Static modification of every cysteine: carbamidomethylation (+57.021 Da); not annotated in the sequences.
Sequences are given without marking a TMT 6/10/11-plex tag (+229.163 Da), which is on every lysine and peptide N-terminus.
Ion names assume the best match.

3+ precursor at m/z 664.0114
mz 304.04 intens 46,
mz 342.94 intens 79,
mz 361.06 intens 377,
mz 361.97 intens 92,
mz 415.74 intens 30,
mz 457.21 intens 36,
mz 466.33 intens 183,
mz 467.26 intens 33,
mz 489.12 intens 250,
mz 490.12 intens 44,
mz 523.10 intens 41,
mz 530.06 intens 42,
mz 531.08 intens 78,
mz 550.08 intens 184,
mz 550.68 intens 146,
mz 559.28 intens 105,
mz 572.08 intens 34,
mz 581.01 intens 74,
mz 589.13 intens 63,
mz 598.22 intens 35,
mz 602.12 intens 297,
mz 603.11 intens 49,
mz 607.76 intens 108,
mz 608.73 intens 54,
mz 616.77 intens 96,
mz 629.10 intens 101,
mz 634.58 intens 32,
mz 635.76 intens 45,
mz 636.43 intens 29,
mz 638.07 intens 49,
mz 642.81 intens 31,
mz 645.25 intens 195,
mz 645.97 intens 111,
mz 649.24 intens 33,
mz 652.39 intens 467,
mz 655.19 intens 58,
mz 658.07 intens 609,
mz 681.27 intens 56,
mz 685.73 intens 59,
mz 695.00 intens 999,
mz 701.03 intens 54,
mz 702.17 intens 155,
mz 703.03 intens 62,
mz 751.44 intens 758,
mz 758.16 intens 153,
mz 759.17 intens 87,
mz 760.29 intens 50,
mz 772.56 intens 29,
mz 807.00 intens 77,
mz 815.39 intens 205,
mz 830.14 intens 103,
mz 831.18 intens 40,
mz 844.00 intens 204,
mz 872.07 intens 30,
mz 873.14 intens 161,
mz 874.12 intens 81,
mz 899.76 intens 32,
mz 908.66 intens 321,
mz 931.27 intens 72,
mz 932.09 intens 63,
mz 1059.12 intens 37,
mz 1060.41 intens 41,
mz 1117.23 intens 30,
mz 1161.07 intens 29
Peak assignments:
ion	m/z
y(2)	304.04
y(3)-18	342.94
y(3)	361.06
y(3) 13C	361.97
b(7)(2+)	466.33
y(4)	489.12
y(4) 13C	490.12
y(9)(2+)	530.06
b(8)-18(2+)	550.08
b(8)(2+)	559.28
b(4)	589.13
y(5)	602.12
y(5) 13C	603.11
b(9)-18(2+)	607.76
b(9)(2+)	616.77
b(10)(2+) or y(11)(2+)	645.25
parent-18(3+)	658.07
b(11)(2+)	695.00
b(5)	702.17
b(5) 13C	703.03
b(12)(2+)	751.44
y(7)	758.16
y(7) 13C	759.17
b(13)(2+)	815.39
b(6)	830.14
b(6) 13C	831.18
b(14)(2+)	844.00
y(8)	873.14
y(8) 13C	874.12
b(15)(2+)	908.66
b(7)	931.27
Best hit: SNASIQTWDGVLQGER 99%
Modifications: only the fixed ones | Elemental formula: C82[13C]4H137N24[15N]O29 | Mass error: +0.3 ppm | Backbone bonds with an ion: 11 of 15 | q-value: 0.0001 | Observed mass: 1989.012 Da

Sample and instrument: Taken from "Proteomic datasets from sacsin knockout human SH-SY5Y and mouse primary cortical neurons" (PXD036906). Sampled organism(s): Mus musculus. Proteolysis: trypsin. How were the ions fragmented? By CID. Fragment m/z values are accurate only to about 0.5.